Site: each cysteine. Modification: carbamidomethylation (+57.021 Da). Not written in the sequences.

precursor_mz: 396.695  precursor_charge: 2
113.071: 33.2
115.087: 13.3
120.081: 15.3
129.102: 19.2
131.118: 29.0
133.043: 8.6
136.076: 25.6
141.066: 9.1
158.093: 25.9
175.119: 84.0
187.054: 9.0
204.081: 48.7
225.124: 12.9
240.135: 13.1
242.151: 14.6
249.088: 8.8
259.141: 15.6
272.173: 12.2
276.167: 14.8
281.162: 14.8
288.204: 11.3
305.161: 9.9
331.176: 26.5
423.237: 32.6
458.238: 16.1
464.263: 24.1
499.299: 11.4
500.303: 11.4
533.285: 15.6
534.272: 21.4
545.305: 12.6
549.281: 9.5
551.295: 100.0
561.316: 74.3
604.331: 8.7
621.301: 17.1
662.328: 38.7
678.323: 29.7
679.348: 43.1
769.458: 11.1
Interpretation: CAPAAFR
Confidence in the match: very likely, 95%
Runners-up: none close
Elemental formula: C34H53N11O9S | Theoretical neutral mass: 791.3748 Da | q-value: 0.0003 | Neutral mass: 791.375 Da | Stretches of unproven order: C1-A2, A4-F6
Fragment ions:
113.071: 33.2 [n/a]
115.087: 13.3 [n/a]
120.081: 15.3 [Imm-F]
129.102: 19.2 [n/a]
131.118: 29.0 [n/a]
133.043: 8.6 [a1]
136.076: 25.6 [n/a]
141.066: 9.1 [n/a]
158.093: 25.9 [y1-NH3]
175.119: 84.0 [y1]
187.054: 9.0 [n/a]
204.081: 48.7 [a2]
225.124: 12.9 [n/a]
240.135: 13.1 [int(APA)]
242.151: 14.6 [n/a]
249.088: 8.8 [n/a]
259.141: 15.6 [n/a]
272.173: 12.2 [n/a]
276.167: 14.8 [n/a]
281.162: 14.8 [y5 2+]
288.204: 11.3 [n/a]
305.161: 9.9 [y2-NH3]
331.176: 26.5 [n/a]
423.237: 32.6 [n/a]
458.238: 16.1 [n/a]
464.263: 24.1 [y4]
499.299: 11.4 [n/a]
500.303: 11.4 [n/a]
533.285: 15.6 [n/a]
534.272: 21.4 [n/a]
545.305: 12.6 [n/a]
549.281: 9.5 [n/a]
551.295: 100.0 [n/a]
561.316: 74.3 [y5]
604.331: 8.7 [n/a]
621.301: 17.1 [n/a]
662.328: 38.7 [n/a]
678.323: 29.7 [n/a]
679.348: 43.1 [n/a]
769.458: 11.1 [n/a]

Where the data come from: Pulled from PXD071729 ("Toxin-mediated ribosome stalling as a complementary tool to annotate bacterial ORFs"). The sample was sourced from Mycobacterium tuberculosis H37Rv. The peptides come from proteins digested with trypsin. Instrument used: Orbitrap Eclipse.